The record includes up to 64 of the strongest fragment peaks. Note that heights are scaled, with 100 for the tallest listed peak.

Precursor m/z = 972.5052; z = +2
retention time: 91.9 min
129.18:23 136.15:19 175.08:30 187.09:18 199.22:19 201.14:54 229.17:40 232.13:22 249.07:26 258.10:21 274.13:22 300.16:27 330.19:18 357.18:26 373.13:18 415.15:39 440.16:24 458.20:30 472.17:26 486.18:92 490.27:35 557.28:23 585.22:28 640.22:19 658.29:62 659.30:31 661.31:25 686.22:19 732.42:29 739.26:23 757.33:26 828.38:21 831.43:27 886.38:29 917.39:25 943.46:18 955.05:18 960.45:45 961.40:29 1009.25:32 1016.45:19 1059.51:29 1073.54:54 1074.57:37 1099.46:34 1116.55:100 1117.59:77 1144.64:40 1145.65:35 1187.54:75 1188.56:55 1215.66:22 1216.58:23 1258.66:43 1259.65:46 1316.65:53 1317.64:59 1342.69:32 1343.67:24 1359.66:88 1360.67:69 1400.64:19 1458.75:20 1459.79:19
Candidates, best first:
1. DIADAVTAAGVEVAK(+43.01)SEVR (0.90)
Chemical formula: C81H138N24O31
Assignments: 175.08 is y1 +R, 274.13 is y2 +V, 490.27 is y4 +SE, 661.31 is y5 +K(+43.01), 732.42 is y6 +A, 831.43 is y7 +V, 960.45 is y8 +E, 1059.51 is y9 +V, 1116.55 is y10 +G, 1187.54 is y11 +A, 1258.66 is y12 +A, 1359.66 is y13 +T, 1458.75 is y14 +V, 229.17 is b2 +DI, 300.16 is b3 +A, 415.15 is b4 +D, 486.18 is b5 +A, 585.22 is b6 +V, 686.22 is b7 +T, 757.33 is b8 +A, 828.38 is b9 +A, 472.17 is y4-H2O, 943.46 is y8-NH3, 739.26 is b8-H2O, 201.14 is a2, 458.20 is a5, 557.28 is a6, 658.29 is a7, 961.40 is y8 iso1, 1117.59 is y10 iso1, 1188.56 is y11 iso1, 1360.67 is y13 iso1, 1459.79 is y14 iso1

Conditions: The protein sample was treated with trypsin for digestion. Acquisition: HCD on Orbitrap Fusion. Fragment masses are of low resolution, good to about 0.5 m/z.